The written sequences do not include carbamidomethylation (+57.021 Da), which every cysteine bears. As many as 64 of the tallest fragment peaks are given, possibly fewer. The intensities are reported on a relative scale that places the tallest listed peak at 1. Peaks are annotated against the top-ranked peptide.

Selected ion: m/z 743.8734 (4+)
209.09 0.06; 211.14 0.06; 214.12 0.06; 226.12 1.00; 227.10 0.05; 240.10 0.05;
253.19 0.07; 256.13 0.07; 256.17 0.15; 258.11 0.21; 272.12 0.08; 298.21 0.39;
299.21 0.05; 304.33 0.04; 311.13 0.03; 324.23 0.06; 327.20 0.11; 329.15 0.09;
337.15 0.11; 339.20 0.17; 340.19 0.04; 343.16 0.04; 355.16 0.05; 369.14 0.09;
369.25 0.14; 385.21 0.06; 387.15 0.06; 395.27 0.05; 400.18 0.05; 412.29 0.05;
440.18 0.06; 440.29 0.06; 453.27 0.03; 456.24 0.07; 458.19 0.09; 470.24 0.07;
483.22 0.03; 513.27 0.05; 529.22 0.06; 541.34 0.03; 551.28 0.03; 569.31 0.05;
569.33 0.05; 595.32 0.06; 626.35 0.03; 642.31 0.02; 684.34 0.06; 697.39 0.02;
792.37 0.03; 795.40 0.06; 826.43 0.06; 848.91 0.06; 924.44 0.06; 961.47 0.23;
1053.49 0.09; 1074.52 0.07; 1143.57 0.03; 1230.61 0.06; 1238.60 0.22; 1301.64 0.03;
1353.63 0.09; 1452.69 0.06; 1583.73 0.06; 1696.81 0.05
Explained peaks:
y4: 595.32
y6 +AE: 795.40
y7 +E: 924.44
y8 +E: 1053.49
y10 +GK: 1238.60
y11 +D: 1353.63
y12 +V: 1452.69
y13 +M: 1583.73
y13^2: 792.37
y14 +I: 1696.81
y14^2: 848.91
y16^2 +PQ: 961.47
b3 +ALL: 298.21
b4 +A: 369.25
b5 +A: 440.29
b6 +E: 569.33
b7 +G: 626.35
b8 +A: 697.39
b9 +E: 826.43
a5: 412.29
a6: 541.34
internal-AEG-H2O: 240.10
internal-LAA: 256.17
internal-AEG: 258.11
internal-AAE: 272.12
internal-AAEG: 329.15
internal-EPQ-H2O: 337.15
internal-PQI: 339.20
internal-EPQ: 355.16
internal-LAAE: 385.21
internal-EGAE: 387.15
internal-PQIM: 470.24
internal-PQIMV: 569.31
internal-PQIMVD: 684.34
Proposed sequence: ALLAAEGAEPQPQIMVDGKEEAERYEK
Conf.: 99%
Modifications: none
Molecular formula: C128H206N34O45S
Error: +1.6 ppm
Matched intensity: 55%
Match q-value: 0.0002
Observed mass: 2971.464 Da

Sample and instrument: Protein digestion was performed with trypsin. Spectra were acquired on Q Exactive.